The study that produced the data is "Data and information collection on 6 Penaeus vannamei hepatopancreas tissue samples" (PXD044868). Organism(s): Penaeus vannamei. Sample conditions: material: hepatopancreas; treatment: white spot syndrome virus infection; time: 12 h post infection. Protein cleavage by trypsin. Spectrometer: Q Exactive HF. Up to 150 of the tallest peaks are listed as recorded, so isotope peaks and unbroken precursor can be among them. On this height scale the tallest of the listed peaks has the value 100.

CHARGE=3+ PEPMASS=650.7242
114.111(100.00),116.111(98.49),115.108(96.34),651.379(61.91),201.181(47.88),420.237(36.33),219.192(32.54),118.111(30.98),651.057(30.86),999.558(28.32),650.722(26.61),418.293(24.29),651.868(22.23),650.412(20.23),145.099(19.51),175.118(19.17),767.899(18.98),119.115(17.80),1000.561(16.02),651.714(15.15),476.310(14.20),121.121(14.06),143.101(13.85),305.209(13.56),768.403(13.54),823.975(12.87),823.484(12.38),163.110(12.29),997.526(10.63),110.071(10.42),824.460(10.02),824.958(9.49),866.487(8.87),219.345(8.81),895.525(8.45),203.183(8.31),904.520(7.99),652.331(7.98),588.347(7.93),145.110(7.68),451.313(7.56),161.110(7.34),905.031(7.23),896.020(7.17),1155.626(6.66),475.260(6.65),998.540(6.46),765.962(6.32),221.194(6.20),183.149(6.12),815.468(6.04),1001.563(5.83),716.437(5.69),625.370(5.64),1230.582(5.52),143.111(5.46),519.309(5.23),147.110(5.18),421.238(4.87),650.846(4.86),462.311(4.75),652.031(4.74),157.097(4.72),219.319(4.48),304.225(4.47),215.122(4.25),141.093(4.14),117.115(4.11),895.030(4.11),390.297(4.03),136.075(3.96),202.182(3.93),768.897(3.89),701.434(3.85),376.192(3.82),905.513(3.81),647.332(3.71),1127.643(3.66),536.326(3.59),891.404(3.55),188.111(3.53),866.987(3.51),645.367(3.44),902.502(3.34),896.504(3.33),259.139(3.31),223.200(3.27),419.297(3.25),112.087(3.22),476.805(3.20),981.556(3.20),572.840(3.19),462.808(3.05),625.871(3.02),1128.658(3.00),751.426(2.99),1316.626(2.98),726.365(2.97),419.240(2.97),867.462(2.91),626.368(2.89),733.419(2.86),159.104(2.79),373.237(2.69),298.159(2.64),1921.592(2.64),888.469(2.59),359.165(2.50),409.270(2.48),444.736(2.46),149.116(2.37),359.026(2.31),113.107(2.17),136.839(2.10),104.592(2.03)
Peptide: [+304.2054]-DVK[+304.2054]PSNILVNSR
Reliability: very strong
Alternatives: none
Chemical formula: C71[13C]14H148N24[15N]2O25 | Explained intensity: 49% | Backbone bonds with an ion: 10 of 11 | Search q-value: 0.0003 | Protein: mitogen-activated protein kinase kinase (C7M84_022853, A0A3R7ND40) | Protein positions: 208-219 | Protein's organism: Penaeus vannamei | Measured neutral mass: 1949.151 Da
Ion assignments:
- 175.12: y1
- 376.19: y3
- 475.26: y4
- 588.35: y5
- 701.43: y6
- 815.47: y7
- 902.50: y8
- 999.56: y9
- 716.44: y10^2+
- 765.96: y11^2+
- 420.24: b1
- 519.31: b2
- 476.31: b3^2+
- 625.37: b6^2+
- 359.17: y3-17
- 981.56: y9-18
- 650.72: prec^3+
- 112.09: immonium R-17
- 305.21: tag ion
- 113.11: reporter ion
- 114.11: reporter ion
- 115.11: reporter ion
- 116.11: reporter ion
- 117.12: reporter ion
- 118.11: reporter ion
- 119.12: reporter ion
- 121.12: reporter ion
- 421.24: b1 isotope
- 625.87: b6^2+ isotope
- 626.37: b6^2+ 2nd isotope
- 651.06: prec^3+ isotope
- 1000.56: y9 isotope
- 1001.56: y9 2nd isotope